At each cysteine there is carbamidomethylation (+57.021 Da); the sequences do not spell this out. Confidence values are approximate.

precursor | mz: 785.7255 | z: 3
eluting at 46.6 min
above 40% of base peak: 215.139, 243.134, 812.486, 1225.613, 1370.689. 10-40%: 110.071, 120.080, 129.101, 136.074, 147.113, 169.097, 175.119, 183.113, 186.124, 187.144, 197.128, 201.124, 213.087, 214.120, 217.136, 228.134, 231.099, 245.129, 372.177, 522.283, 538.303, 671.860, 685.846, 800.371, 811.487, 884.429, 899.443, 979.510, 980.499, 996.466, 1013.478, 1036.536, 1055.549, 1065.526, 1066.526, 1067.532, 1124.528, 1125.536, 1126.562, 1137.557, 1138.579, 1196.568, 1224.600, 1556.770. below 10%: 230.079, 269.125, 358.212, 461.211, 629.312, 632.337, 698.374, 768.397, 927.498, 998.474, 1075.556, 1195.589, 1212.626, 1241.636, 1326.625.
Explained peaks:
110.071  immonium H
120.080  immonium F
129.101  y1-18
147.113  y1
215.139  a2
243.134  b2
358.212  int. PFL
372.177  b3
685.846  y11^2
698.374  b6
800.371  y6
899.443  y7
996.466  y8-17
1013.478  y8
1065.526  b10-17
1126.562  y9
1370.689  y11
1556.770  y13
Call: LEEINVTGEPFLNVNCEHIK (prob. 99%)
Mods: only the fixed ones
Molecular formula: C103H163N27O34S
Calculated monoisotopic mass: 2354.1576 Da
Error: -1.3 ppm
Intensity explained: 40%
Cleavages seen: 10 of 19
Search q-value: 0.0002
Taxon: Bos taurus
Order taken from the database: L1-E2, I4-V6, G8-E9, P10-F11, N15-I19

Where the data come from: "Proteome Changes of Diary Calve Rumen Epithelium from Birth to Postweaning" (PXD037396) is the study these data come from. The sample derives from Bos taurus. Experimental condition: strain: Holstein; material: rumen epithelium. Digestion of the proteins employed trypsin. MS instrument: Q Exactive HF | fragmentation: HCD.